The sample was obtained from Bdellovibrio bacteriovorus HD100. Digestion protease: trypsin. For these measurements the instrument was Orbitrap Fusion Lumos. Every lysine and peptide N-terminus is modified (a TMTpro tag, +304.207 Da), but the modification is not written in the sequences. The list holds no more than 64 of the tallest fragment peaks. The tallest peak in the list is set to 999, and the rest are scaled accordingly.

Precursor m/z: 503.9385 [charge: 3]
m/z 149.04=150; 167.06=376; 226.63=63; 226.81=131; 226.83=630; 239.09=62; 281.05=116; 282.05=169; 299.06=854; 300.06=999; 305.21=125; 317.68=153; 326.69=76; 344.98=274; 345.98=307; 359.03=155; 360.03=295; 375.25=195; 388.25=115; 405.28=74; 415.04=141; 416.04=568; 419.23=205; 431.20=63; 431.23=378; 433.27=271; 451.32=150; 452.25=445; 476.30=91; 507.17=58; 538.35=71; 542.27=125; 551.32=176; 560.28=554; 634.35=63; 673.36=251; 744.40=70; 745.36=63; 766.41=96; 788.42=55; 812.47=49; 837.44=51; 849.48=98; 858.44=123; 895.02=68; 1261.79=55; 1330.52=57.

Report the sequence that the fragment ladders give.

Neutral mass 1508.794 Da (precursor m/z 503.9385, 3+).

Series: y; read from: C-terminus; start: water plus a proton (19.018):
y(n) 431.23: +412.21 = a stretch of undetermined residues
y(n) 560.28: +129.05 = E
y(n) 673.36: +113.08 = L/I
y(n) 744.40: +71.04 = A
y(n) 858.44: +114.04 = N
Remainder from the last y ion to MH+: 651.36 = a stretch of undetermined residues

From a start of one proton (1.007), the b ions read from the N-terminal end:
b1 452.25: +451.24 = M(+15.99) with the terminal +304.21
b2 551.32: +99.07 = V
b4 766.41: +215.09 = a gap that could be N + T, or Q + S
b5 837.44: +71.03 = A

Between the cleavages of b 551.32 and y 858.44, by the precursor mass: 101.05 = T

These steps get as far as M[Oxidation]VTNALE[412.21], leaving the gaps open. Each L may be isoleucine.

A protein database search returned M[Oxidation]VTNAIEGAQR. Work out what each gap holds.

The gap of 412.21 is GAQR, calculated 412.218.
Peptide mass: 1508.794 Da (calculated).

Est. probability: 99%
Ion assignments: {"305.21": "cleaved tag", "431.23": "y4", "452.25": "b1", "542.27": "y5-H2O", "551.32": "b2", "560.28": "y5", "673.36": "y6", "744.40": "y7", "766.41": "b4", "837.44": "b5", "858.44": "y8"}